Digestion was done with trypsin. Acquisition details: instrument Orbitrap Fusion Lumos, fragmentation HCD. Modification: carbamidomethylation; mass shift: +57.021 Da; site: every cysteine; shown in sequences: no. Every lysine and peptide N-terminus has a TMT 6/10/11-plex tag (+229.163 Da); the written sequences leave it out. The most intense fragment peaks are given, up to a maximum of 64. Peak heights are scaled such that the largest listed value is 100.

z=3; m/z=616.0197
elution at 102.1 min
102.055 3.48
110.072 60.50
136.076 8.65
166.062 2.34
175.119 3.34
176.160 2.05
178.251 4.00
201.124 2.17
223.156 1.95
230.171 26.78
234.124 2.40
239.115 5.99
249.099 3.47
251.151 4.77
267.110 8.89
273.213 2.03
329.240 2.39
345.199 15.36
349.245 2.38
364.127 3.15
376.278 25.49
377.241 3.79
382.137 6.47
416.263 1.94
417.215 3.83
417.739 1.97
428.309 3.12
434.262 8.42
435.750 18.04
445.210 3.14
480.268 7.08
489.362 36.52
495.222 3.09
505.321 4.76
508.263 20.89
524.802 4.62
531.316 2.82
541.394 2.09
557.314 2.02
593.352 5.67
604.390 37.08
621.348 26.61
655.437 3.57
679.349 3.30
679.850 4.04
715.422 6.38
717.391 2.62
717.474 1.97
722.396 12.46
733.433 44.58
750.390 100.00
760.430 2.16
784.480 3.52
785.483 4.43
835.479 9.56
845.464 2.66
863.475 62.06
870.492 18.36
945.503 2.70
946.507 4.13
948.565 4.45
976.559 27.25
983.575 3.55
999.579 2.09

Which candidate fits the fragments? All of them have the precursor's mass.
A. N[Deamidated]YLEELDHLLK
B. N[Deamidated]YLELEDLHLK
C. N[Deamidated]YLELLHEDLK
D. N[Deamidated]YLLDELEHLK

Choice C, N[Deamidated]YLELLHEDLK.

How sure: 99%
Peak identities: [(102.055, "immonium E"), (110.072, "immonium H"), (136.076, "immonium Y"), (223.156, "LH-CO internal"), (230.171, "intact tag"), (239.115, "HE-CO internal"), (249.099, "HE-H2O internal"), (251.151, "LH internal"), (267.110, "HE internal"), (345.199, "b1"), (364.127, "HED-H2O internal"), (376.278, "y1"), (382.137, "HED internal"), (435.750, "y5++"), (480.268, "a2"), (489.362, "y2"), (495.222, "LHED internal"), (508.263, "b2"), (557.314, "b7++"), (593.352, "a3"), (604.390, "y3"), (621.348, "b3"), (679.349, "b9++"), (679.850, "b9++ iso1"), (715.422, "y4-H2O"), (722.396, "a4"), (733.433, "y4"), (750.390, "b4"), (835.479, "a5"), (845.464, "b5-H2O"), (863.475, "b5"), (870.492, "y5"), (948.565, "a6"), (976.559, "b6"), (983.575, "y6")]